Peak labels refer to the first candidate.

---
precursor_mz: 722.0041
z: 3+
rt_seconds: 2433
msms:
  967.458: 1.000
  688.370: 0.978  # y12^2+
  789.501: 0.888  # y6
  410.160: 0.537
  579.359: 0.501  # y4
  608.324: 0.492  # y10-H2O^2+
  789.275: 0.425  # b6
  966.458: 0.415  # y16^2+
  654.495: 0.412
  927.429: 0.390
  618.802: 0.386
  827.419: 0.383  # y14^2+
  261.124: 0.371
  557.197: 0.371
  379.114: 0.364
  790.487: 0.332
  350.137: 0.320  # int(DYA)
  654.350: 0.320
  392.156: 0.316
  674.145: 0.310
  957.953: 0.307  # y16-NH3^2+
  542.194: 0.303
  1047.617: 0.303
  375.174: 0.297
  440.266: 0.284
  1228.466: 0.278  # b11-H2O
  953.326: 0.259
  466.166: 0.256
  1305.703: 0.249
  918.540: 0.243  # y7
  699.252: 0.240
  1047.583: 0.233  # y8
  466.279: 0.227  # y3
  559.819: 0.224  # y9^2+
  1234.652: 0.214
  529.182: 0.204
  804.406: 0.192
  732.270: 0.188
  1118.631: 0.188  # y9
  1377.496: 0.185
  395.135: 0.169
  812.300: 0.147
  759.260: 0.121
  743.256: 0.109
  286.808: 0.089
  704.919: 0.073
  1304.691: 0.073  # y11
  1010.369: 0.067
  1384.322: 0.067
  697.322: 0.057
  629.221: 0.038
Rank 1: TMYDDYAAN(+0.98)AEEPIIYKR (95%)
Mods: deamidation on N9
Elemental formula: C96H142N22O33S
Monoisotopic mass: 2162.9830 Da
Mass error: +3.4 ppm
Cleavages seen: 10 of 17
Protein match: Mitochondrial NADH:ubiquinone oxidoreductase 16 kDa subunit (CHLRE_08g378050v5, Q6QAY0)
Residues: 48-65
Precursor neutral mass: 2162.990 Da

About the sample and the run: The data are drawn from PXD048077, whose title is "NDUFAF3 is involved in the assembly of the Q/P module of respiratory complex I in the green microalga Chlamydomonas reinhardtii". The sample under study is from Chlamydomonas reinhardtii. The sample: material: purified mitochondria; extract: immunoprecipitation eluate. The sample was digested using trypsin. The instrument used was Q Exactive.